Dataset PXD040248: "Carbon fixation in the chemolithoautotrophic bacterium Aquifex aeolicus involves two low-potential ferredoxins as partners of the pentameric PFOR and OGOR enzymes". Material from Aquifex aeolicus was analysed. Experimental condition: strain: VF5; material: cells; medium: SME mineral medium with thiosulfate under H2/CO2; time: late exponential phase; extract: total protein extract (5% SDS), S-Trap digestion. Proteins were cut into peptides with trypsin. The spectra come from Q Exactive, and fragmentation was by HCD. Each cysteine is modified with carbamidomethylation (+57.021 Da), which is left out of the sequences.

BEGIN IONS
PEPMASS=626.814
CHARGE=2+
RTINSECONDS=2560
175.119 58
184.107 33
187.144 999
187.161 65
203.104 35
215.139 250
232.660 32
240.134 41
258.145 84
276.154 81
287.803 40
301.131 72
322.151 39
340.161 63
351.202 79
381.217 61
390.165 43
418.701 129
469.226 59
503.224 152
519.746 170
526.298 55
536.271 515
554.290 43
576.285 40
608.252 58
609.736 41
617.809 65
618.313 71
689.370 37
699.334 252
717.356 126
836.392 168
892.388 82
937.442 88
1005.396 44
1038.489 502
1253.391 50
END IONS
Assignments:
276.15 → y2 +EK
536.27 → y4 +PY
699.33 → y5 +Y
836.39 → y6 +H
418.70 → y6(2+)
937.44 → y7 +T
469.23 → y7(2+)
1038.49 → y8 +T
519.75 → y8(2+)
576.29 → y9(2+) +I
215.14 → b2 +TI
554.29 → b5 +TTH
717.36 → b6 +Y
258.15 → y2-H2O
187.14 → a2
526.30 → a5
617.81 → precursor-H2O(2+)
203.10 → int TT
301.13 → int HY
322.15 → int TTH-H2O
340.16 → int TTH
390.17 → int PYE
503.22 → int TTHY
618.31 → precursor-H2O(2+)+i
Best candidate: TITTHYPYEK
Reliability: confident
Formula: C58H85N13O18
Theoretical neutral mass: 1251.6136 Da
Bonds covered: 7 of 9
Protein match: NADH-quinone oxidoreductase subunit I 2 (nuoI2, O67386)
Measured neutral mass: 1251.613 Da
Order not fixed by the main ion series: P7-Y8, E9-K10